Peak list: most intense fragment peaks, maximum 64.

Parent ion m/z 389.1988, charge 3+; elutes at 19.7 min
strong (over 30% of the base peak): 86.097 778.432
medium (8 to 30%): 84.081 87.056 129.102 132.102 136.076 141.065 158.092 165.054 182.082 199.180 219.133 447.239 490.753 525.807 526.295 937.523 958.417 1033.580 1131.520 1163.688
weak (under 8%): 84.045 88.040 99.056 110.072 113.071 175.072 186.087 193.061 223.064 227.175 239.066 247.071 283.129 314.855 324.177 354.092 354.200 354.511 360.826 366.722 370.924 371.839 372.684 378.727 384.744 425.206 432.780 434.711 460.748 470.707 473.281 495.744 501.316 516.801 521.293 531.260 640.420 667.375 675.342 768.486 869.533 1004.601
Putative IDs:
#1 NASDTRSKSSL [very high]
Modifications: none; Chemical formula: C45H80N16O20; Calculated mass: 1164.5735 Da; Intensity explained: 45%; Backbone bonds with an ion: 6 of 10; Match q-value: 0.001; Protein: Replication factor C subunit 1 (RFC1, P35251); Protein positions: 676-686; Organism: Homo sapiens; Order not shown by the fragments: N1-A2, T5-R6, S7-S9
Fragment annotation: 84.081 [immonium K-NH3] | 86.097 [immonium L/I] | 87.056 [a1] | 88.040 [immonium D] | 132.102 [y1] | 158.092 [a2] | 175.072 [SS internal] | 186.087 [b2] | 219.133 [y2] | 447.239 [y8++] | 473.281 [TRSK internal] | 490.753 [y9++] | 521.293 [y5] | 778.432 [y7]

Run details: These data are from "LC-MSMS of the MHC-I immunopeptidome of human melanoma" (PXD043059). Sample organism: Homo sapiens. No protease was added before measurement. Spectra from orbitrap.